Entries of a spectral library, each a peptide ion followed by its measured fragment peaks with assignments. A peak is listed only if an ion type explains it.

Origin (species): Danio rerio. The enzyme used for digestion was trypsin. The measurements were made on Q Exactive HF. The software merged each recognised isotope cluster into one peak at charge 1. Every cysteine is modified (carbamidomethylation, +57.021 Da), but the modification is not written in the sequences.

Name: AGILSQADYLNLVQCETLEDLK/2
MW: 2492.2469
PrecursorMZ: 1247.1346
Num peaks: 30
214.157 7 a3
228.135 8 int. LN
242.150 39 b3
260.197 14 y2
311.172 12 int. LSQ-H2O
329.182 9 int. LSQ
355.236 14 b4
375.228 15 y3
442.267 15 b5
504.269 24 y4
570.325 8 b6
718.394 15 y6
847.435 19 y7
901.446 8 b9-H2O
919.444 14 b9
989.457 10 y8-H2O
1007.464 41 y8
1032.528 14 b10
1117.522 11 y9-H2O
1118.507 31 y9-NH3
1135.525 75 y9
1234.588 76 y10
1259.648 8 b12
1347.661 44 y11
1444.690 7 y12-NH3
1461.727 100 y12
1574.807 38 y13
1737.880 27 y14
1852.922 29 y15
1923.919 48 y16
How sure: 0.99

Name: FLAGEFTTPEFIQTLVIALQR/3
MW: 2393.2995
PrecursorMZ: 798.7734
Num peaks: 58
175.119 10 y1
185.129 2 int. LA
185.165 3 int. LV-CO
187.145 5 int. TL-CO
199.108 3 int. TP
212.104 10 int. QT-H2O
213.160 3 int. LV
215.140 4 int. TL
227.103 10 int. PE
230.114 4 int. QT
233.165 23 a2
242.150 6 int. IQ
258.110 4 int. AGE
261.160 20 b2
277.118 2 int. EF
286.150 3 y2-NH3
303.178 9 y2
325.188 5 int. IQT-H2O
332.197 5 b3
334.141 3 int. GEF
343.197 3 int. IQT
374.172 10 int. PEF
389.220 2 b4
399.236 2 y3-NH3
405.179 3 int. AGEF
416.262 20 y3
470.270 2 y4-NH3
487.304 37 y4
490.264 5 a5
500.251 2 b5-H2O
518.263 9 b5
583.358 2 y5-NH3
600.384 73 y5
615.315 9 int. PEFIQ
637.333 2 a6
665.328 7 b6
699.453 100 y6
716.361 5 int. PEFIQT
748.363 4 b7-H2O
766.374 7 b7
812.537 42 y7
839.432 4 a8
849.414 18 b8-H2O
867.422 15 b8
913.585 66 y8
946.464 2 b9-H2O
1023.628 24 y9-H2O
1041.645 46 y9
1075.506 3 b10-H2O
1093.524 22 b10
1154.732 7 y10
1222.572 8 b11-H2O
1240.592 22 b11
1335.659 4 b12-H2O
1353.679 4 b12
1527.891 5 y13
1564.761 13 b14-H2O
1582.784 5 b14
How sure: 0.99

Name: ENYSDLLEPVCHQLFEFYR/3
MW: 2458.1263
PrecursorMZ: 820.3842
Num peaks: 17
175.119 25 y1
216.097 6 a2
226.082 18 b2-H2O
244.093 20 b2
389.145 13 b3-H2O
650.295 7 y9^2
761.367 7 y5
874.437 24 y6
974.493 7 y15-H2O^2
983.477 7 y15^2
1002.489 9 y7
1108.519 8 y17^2
1139.548 15 y8
1299.599 9 y9
1495.717 100 y11
1606.742 29 y12-H2O
1737.836 18 y13
How sure: 0.99